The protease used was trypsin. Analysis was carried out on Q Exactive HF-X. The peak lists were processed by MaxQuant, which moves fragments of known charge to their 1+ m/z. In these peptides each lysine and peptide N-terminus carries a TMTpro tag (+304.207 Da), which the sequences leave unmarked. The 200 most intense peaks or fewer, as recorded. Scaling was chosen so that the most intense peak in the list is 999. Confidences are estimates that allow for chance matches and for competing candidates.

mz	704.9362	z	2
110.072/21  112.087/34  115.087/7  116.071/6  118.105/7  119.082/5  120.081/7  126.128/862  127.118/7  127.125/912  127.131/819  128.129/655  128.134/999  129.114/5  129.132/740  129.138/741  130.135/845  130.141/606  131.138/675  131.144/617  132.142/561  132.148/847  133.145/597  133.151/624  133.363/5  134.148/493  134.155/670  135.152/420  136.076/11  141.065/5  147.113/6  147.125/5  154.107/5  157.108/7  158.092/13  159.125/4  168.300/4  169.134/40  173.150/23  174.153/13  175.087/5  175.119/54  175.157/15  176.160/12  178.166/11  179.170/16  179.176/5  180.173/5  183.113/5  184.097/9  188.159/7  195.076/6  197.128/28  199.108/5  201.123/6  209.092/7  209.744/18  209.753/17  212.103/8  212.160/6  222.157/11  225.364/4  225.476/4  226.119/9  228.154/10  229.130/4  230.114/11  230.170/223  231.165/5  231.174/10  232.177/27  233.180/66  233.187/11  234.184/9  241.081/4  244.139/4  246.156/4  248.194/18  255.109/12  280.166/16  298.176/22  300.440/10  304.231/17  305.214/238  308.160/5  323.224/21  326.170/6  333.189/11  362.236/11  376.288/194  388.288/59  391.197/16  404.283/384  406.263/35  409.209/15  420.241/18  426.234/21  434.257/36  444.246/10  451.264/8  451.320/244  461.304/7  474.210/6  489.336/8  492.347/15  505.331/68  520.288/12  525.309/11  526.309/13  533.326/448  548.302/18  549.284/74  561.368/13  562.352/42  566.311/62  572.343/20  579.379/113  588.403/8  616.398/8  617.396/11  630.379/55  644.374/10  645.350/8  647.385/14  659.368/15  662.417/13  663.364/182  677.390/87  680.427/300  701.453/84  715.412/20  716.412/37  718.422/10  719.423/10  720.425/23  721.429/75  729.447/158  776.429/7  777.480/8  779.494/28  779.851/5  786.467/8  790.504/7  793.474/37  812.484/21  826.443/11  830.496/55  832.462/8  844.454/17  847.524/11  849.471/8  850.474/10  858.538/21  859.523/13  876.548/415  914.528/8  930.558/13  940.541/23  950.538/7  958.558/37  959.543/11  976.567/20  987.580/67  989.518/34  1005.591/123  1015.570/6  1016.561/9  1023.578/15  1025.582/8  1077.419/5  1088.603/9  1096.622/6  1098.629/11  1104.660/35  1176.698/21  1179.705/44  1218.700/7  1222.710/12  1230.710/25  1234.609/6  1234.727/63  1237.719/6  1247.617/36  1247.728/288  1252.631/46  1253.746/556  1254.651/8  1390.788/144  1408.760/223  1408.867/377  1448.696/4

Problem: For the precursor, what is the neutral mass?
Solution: Applying (m/z − 1.00728) × 2 yields 1407.858 Da.

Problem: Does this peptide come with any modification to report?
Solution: No modification to report.

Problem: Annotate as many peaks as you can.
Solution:
451.320 y1 +K
579.379 y2 +Q
680.427 y3 +T
779.494 y4 +V
876.548 y5 +P
1005.591 y6 +E
404.283 b1 +V
533.326 b2 +E
630.379 b3 +P
729.447 b4 +V
830.496 b5 +T
958.558 b6 +Q
561.368 y2-H2O
562.352 y2-NH3
662.417 y3-H2O
858.538 y5-H2O
859.523 y5-NH3
987.580 y6-H2O
812.484 b5-H2O
940.541 b6-H2O
376.288 a1
505.331 a2
701.453 a4
930.558 a6
1408.867 precursor
169.134 int PV-CO
183.113 int VT-H2O
197.128 int PV
201.123 int VT
212.103 int TQ-H2O
230.114 int TQ
280.166 int PVT-H2O
298.176 int PVT
308.160 int EPV-H2O
326.170 int EPV
426.234 int PVTQ
305.214 cleaved tag
126.128 reporter
127.125 reporter
127.131 reporter
128.129 reporter
128.134 reporter
129.132 reporter
129.138 reporter
130.135 reporter
130.141 reporter
131.138 reporter
131.144 reporter
132.142 reporter
132.148 reporter
133.145 reporter
133.151 reporter
134.148 reporter
134.155 reporter
135.152 reporter

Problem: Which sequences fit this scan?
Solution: {"VEPVTQK": "99%"}

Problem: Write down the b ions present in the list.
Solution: b1, b2, b3, b4, b5 and b6.

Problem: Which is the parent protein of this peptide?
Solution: Band 4.1-like protein 2 (EPB41L2, O43491), residues 726 to 732.

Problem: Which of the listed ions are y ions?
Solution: y1, y2, y3, y4, y5 and y6.

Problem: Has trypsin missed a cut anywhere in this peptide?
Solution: There are none.